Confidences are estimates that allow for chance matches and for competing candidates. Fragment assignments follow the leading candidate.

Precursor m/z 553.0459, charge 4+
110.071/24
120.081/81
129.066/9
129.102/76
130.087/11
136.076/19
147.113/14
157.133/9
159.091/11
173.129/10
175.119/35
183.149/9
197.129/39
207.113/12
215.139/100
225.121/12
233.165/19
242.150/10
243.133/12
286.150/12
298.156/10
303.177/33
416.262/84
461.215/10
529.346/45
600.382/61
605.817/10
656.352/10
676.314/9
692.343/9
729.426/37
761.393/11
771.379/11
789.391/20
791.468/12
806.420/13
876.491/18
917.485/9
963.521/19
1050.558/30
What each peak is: 175.119 [y1], 303.177 [y2], 416.262 [y3], 529.346 [y4], 600.382 [y5], 729.426 [y6], 876.491 [y7], 963.521 [y8], 1050.558 [y9], 656.352 [y17^3], 243.133 [b2], 286.150 [y2-17], 225.121 [b2-18], 215.139 [a2], 242.150 [int LQ], 461.215 [int PPEH], 110.071 [H immonium], 120.081 [F immonium]
Hits:
#1 ELPPEHQSLKSSFEALLQR (0.99)
Molecular formula: C98H157N27O31 | Error: +0.3 ppm | Measured neutral mass: 2208.154 Da | Residues the ladder does not order: E1-L2, P3-K10

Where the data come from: Recorded for this sample: run type: standard. Precursor fragmentation: HCD. The peptides are synthetic standards.